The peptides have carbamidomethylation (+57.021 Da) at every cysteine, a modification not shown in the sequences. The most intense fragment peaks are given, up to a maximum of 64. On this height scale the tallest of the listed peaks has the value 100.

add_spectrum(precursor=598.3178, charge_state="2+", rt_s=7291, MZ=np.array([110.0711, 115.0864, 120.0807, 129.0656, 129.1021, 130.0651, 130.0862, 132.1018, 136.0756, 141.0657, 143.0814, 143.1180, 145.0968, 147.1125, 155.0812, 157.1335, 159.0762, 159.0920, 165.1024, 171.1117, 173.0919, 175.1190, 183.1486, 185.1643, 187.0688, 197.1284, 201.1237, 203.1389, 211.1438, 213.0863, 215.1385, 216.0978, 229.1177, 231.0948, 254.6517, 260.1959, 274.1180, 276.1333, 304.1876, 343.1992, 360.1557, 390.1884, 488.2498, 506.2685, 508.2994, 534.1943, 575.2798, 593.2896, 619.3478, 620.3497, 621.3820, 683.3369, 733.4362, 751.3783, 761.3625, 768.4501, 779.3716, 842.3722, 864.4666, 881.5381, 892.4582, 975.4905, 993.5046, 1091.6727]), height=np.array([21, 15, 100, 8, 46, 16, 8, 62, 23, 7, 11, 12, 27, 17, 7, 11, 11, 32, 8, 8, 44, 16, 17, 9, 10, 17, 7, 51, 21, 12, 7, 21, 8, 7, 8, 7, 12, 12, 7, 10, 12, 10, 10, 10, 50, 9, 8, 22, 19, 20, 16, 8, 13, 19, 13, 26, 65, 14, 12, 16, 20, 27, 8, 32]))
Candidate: KVDYSWLTAL (confidence 0.99)
Share of listed intensity explained: 35%; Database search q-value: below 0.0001; Protein: WD repeat-containing protein 75 (Wdr75, Q3U821); Location: 821-830; Species: Mus musculus; Observed mass: 1194.621 Da; Order not fixed by the main ion series: K1-D3
Explained peaks: 779.37 b6, 132.10 y1, 203.14 y2, 159.09 Imm-W, 975.49 b8-H2O, 136.08 Imm-Y, 593.29 b5, 211.14 b2-NH3, 892.46 b7, 751.38 a6, 761.36 b6-H2O, 864.47 a7, 390.19 b6^2, 488.25 b4-H2O, 343.20 b3, 506.27 b4, 993.50 b8, 575.28 b5-H2O, 304.19 y3

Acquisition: The sample comes from Mus musculus. FASP digestion (TCEP reduction, iodoacetamide alkylation, trypsin/LysC), C18 StageTip desalting; nanoLC on 50 cm C18 column, 150 min gradient, Orbitrap Exploris 480, data-dependent HCD acquisition, label-free quantification. Enzyme used for proteolysis: trypsin. Instrument and fragmentation method: Orbitrap Exploris 480, HCD.